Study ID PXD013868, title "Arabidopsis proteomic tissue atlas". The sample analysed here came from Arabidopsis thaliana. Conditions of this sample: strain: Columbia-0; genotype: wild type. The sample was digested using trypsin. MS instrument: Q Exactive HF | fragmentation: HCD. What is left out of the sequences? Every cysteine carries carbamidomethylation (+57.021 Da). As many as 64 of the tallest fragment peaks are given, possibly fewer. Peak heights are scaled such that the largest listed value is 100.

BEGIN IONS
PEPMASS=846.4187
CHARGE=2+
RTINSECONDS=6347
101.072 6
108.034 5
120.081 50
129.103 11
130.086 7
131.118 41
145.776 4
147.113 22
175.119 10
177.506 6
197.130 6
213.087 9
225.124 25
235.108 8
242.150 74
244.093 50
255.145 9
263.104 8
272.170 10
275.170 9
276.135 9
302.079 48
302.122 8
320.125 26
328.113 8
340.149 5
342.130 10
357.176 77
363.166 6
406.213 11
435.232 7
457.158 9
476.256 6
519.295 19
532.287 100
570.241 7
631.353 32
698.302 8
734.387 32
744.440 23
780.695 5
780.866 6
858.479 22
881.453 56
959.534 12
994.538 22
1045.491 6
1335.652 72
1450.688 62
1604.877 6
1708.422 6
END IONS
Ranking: {"LQDPDEIFSQLMQK": "confident"}
PTMs: none
Share of listed intensity explained: 62%
Bond coverage: 10 of 13
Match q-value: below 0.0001
Observed mass: 1690.823 Da
Order not shown by the fragments: L1-Q2, P4-E6
Marked peaks:
| m/z | ion |
|---|---|
| 357.18 | b3+ |
| 242.15 | b2+ |
| 1335.65 | y11+ |
| 1450.69 | y12+ |
| 881.45 | y7+ |
| 244.09 | int. QD |
| 120.08 | immonium F |
| 734.39 | y6+ |
| 225.12 | b2-NH3+ |
| 994.54 | y8+ |
| 147.11 | y1+ |
| 519.30 | y4+ |
| 406.21 | y3+ |
| 129.10 | y1-H2O+ |
| 342.13 | int. PDE |
| 457.16 | int. DPDE |
| 275.17 | y2+ |
| 213.09 | int. DP |
| 698.30 | b6+ |
| 328.11 | int. DPD |
| 235.11 | int. FS |
| 130.09 | y1-NH3+ |
| 780.87 | y13-H2O++ |
| 363.17 | int. FSQ |
| 1045.49 | b9+ |
| 101.07 | immonium Q |
| 340.15 | b3-NH3+ |